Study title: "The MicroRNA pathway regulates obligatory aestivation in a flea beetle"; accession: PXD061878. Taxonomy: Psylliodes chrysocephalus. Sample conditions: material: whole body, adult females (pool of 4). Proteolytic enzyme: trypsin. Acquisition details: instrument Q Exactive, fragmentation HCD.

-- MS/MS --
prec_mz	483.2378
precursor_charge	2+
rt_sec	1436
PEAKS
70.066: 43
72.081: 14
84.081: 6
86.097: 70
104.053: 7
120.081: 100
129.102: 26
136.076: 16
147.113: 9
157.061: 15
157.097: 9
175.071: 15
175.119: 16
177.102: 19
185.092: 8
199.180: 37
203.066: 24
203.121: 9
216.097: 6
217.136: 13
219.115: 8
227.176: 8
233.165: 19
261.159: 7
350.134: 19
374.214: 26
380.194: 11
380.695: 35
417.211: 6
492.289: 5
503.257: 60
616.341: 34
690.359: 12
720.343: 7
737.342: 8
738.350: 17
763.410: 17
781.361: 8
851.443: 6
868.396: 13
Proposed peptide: SDFLEAQR
Probability: 99%
Mods: none
Elemental formula: C41H64N12O15
Monoisotopic mass: 964.4614 Da
Precursor mass error: -0.4 ppm
Matched intensity: 52%
Cleavages seen: 5 of 7
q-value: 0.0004
From protein: PDZ and LIM domain protein Zasp (PSYICH_LOCUS8488, A0A9P0CZ39)
Protein positions: 1142-1149
Protein's organism: Psylliodes chrysocephalus
Fragment matches: imm(L/I) at 86.097, imm(F) at 120.081, a2 at 175.071, y1 at 175.119, b2 at 203.066, FL-CO internal at 233.165, FL internal at 261.159, b3 at 350.134, y3 at 374.214, y4 at 503.257, y5 at 616.341, y6 at 763.410